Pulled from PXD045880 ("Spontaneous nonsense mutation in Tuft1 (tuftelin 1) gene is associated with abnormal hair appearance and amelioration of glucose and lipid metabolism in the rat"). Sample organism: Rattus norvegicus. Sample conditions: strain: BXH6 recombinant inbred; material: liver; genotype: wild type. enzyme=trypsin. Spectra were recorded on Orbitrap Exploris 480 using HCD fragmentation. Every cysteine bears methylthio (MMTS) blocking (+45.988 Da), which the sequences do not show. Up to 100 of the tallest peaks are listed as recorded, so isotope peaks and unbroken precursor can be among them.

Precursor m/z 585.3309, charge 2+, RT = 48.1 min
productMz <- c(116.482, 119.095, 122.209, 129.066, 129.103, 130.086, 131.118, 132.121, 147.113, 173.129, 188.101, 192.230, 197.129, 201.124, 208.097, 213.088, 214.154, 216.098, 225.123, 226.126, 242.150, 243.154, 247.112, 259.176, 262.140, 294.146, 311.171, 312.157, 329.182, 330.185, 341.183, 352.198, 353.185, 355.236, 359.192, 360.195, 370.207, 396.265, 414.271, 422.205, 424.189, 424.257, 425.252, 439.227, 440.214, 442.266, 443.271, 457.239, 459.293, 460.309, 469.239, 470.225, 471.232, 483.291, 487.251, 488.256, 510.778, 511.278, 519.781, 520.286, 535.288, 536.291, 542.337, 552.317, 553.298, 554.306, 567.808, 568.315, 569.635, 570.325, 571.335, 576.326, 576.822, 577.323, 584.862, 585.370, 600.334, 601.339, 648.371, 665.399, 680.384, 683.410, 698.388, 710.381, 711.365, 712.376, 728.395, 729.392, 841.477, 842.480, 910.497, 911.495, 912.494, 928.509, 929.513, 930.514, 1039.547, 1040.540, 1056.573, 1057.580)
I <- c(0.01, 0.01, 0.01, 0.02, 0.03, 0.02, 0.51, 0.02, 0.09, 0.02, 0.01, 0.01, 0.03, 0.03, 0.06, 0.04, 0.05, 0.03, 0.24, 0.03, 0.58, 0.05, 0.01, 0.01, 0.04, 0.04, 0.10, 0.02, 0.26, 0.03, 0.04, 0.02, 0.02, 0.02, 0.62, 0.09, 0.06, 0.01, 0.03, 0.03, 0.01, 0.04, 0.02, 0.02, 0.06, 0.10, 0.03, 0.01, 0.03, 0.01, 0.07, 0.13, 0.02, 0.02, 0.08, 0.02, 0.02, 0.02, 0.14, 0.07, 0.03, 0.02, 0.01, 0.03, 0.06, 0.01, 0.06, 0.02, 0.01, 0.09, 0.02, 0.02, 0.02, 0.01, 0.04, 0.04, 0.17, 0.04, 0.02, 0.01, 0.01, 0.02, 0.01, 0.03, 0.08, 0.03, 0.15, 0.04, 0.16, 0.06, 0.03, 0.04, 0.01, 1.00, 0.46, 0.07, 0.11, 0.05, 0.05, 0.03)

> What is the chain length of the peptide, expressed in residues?
The peptide is 10 residues long.

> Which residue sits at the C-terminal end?
Lysine, K.

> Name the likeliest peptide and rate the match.
LQSLQLQPDK, almost certain

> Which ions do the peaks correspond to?
129.103 is y1-H2O, 130.086 is y1-NH3, 147.113 is y1, 173.129 is int. SL-CO, 188.101 is int. QS-CO, 201.124 is int. SL, 213.088 is int. PD, 214.154 is a2, 216.098 is int. QS, 225.123 is b2-NH3, 226.126 is b2-NH3 isotope, 242.150 is b2, 243.154 is b2 isotope, 262.140 is y2, 311.171 is b3-H2O, 312.157 is b3-NH3, 329.182 is b3, 330.185 is b3 isotope, 341.183 is y3-H2O, 355.236 is int. LQL, 359.192 is y3, 360.195 is y3 isotope, 370.207 is int. QLQ, 414.271 is a4, 424.257 is b4-H2O, 442.266 is b4, 443.271 is b4 isotope, 457.239 is int. QSLQ, 469.239 is y4-H2O, 470.225 is y4-NH3, 471.232 is y4-NH3 isotope, 483.291 is int. LQLQ, 487.251 is y4, 488.256 is y4 isotope, 519.781 is y9-H2O++, 520.286 is y9-H2O++ isotope, 552.317 is b5-H2O, 553.298 is b5-NH3, 554.306 is b5-NH3 isotope, 570.325 is b5, 576.326 is p-H2O++, 600.334 is y5, 601.339 is y5 isotope, 665.399 is b6-H2O, 683.410 is b6, 710.381 is y6-H2O, 711.365 is y6-NH3, 728.395 is y6, 729.392 is y6 isotope, 841.477 is y7, 842.480 is y7 isotope, 910.497 is y8-H2O, 928.509 is y8, 929.513 is y8 isotope, 930.514 is y8 2nd isotope, 1039.547 is y9-NH3, 1056.573 is y9, 1057.580 is y9 isotope

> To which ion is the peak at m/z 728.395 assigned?
Assignment for m/z 728.395: y6, i.e. the last 6 residues (QLQPDK), charge 1+.

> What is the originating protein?
Sterol carrier protein 2 (Scp2, P11915), residues 535 to 544; the same sequence is also encoded elsewhere (other genes: 1).